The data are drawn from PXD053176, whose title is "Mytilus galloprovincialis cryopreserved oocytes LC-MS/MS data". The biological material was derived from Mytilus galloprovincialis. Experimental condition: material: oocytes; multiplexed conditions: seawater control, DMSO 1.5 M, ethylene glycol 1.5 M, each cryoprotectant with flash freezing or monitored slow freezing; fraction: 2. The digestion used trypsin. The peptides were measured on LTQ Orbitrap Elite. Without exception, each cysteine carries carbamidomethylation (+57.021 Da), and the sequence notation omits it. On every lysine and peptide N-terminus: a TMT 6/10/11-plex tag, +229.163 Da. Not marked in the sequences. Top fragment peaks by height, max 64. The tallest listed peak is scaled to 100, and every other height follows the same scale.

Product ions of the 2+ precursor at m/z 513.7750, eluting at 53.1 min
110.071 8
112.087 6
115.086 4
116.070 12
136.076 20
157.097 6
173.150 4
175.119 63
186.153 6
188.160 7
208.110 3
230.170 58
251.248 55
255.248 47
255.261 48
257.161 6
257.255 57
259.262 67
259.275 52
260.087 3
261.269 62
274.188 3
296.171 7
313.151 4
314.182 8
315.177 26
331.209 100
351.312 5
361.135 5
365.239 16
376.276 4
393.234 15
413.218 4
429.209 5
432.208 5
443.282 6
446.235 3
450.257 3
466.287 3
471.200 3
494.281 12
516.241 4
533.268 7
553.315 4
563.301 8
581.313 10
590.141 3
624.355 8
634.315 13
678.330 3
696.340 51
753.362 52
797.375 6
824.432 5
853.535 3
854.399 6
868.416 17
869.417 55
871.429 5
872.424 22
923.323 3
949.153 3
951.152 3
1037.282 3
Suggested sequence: YTSDGVR [0.99]
Molecular formula: C41[13C]4H72N11[15N]O15
Theoretical neutral mass: 1025.5345 Da
Error: +1.0 ppm
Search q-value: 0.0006
Protein: E3 ubiquitin-protein ligase (MGAL_10B041534, A0A8B6GSM7)
Residues: 433-439
Measured neutral mass: 1025.535 Da
Fragment assignments:
175.119 y1
274.188 y2
331.209 y3
446.235 y4
533.268 y5
634.315 y6
393.234 b1
494.281 b2
581.313 b3
696.340 b4
753.362 b5
257.161 y2-NH3
314.182 y3-NH3
429.209 y4-NH3
516.241 y5-NH3
563.301 b3-H2O
678.330 b4-H2O
365.239 a1
466.287 a2
553.315 a3
260.087 internal-SDG
361.135 internal-TSDG
112.087 R-NH3 immonium
136.076 Y immonium
230.170 whole tag